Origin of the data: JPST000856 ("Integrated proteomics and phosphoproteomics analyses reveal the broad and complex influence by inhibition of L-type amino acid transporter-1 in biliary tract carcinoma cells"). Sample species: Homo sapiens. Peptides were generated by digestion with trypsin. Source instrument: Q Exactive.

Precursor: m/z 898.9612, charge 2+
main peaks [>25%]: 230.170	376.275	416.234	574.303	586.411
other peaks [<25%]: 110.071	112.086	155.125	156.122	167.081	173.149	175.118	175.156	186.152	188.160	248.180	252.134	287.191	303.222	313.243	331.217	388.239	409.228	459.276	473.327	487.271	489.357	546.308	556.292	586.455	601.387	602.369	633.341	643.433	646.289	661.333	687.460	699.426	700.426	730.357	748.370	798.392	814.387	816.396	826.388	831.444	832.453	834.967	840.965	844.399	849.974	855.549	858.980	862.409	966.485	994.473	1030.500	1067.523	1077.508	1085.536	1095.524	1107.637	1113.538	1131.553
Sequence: (tmt)-GEASSS(ph)NPATPIK(tmt) [likely, 80%]; (tmt)-GEASSSNPAT(ph)PIK(tmt) [unlikely, 15%]
From protein: Golgin subfamily A member 3 (GOLGA3, Q08378) | Residues: 1387-1399 | Species: Homo sapiens
Ions assigned (best match): 230.170: tag ion | 287.191: b1 | 376.275: y1 | 388.239: a2 | 416.234: b2 | 459.276: a3 | 487.271: b3 | 489.357: y2 | 546.308: a4 | 556.292: b4-18 | 574.303: b4 | 586.411: y3 | 633.341: a5 | 661.333: b5 | 687.460: y4 | 730.357: b6-98 | 844.399: b7-98 | 849.974: p-98^2+ | 855.549: y6 | 1113.538: b10-98